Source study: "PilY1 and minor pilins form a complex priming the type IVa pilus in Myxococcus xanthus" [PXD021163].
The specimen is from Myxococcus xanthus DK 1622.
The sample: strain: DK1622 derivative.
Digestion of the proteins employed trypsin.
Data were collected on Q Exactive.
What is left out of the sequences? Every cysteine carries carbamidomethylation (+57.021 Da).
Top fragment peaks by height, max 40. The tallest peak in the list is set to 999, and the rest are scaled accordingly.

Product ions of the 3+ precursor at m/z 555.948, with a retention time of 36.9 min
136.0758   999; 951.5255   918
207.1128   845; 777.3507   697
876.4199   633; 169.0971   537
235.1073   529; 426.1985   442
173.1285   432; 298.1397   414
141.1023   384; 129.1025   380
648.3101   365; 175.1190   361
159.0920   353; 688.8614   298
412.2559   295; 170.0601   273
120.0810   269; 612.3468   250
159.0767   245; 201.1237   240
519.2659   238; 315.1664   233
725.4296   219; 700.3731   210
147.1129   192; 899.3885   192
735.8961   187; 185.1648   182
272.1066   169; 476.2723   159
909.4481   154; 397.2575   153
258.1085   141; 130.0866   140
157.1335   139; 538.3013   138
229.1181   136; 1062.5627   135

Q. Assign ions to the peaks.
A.
y1-H2O	129.1025
y1-NH3	130.0866
y1	147.1129
b2	159.0767
b3-H2O	272.1066
internal PAE	298.1397
y3	397.2575
internal PAEQ	426.1985
y5	612.3468
y12^2+	688.8614
y6	725.4296
y8	951.5255
y9-NH3	1062.5627

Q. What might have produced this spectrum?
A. ASMPAEQPELSQHLK - 0.99
Apparently also in the isolation window: AYVEEWSAR, 2+, precursor 555.77. Ions: y1 175.1190, b2 235.1073, y4 519.2659, y5 648.3101, y6 777.3507, y7 876.4199